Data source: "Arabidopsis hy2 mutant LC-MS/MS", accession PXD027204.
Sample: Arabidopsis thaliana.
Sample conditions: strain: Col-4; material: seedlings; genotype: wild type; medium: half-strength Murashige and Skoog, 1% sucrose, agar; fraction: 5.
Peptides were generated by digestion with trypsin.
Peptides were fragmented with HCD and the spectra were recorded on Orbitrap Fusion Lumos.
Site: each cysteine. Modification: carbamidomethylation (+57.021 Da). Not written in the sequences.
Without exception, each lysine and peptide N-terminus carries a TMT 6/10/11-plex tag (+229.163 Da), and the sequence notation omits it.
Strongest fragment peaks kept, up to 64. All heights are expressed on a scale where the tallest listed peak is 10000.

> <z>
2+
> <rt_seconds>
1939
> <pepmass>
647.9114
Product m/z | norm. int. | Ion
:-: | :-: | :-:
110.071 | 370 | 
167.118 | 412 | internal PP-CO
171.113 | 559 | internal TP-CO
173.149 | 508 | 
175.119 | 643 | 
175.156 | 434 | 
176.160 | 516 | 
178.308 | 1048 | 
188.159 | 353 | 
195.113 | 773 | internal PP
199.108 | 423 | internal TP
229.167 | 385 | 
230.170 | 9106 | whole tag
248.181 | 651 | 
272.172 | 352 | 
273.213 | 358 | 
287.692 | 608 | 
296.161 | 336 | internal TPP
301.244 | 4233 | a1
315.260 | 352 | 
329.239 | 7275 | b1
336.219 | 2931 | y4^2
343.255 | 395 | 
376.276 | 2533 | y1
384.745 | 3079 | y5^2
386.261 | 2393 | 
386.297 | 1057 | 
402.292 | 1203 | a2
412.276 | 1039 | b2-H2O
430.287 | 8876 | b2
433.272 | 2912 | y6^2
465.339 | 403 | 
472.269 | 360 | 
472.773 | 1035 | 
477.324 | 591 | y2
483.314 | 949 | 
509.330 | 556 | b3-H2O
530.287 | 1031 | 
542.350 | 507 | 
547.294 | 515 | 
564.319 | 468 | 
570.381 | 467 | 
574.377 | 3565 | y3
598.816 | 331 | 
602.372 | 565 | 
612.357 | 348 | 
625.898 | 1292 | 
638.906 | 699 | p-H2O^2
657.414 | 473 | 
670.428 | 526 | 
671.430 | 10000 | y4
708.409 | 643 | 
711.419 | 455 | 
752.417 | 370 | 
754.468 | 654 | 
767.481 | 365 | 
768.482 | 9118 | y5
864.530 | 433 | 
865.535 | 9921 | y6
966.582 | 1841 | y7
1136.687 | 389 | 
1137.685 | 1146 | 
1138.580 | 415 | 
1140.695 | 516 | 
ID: VTPPPPTK (confidence 0.99)
Modifications: only the fixed ones | Matched intensity: 77% | Bond coverage: 7 of 7 | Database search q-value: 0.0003 | Order not shown by the fragments: none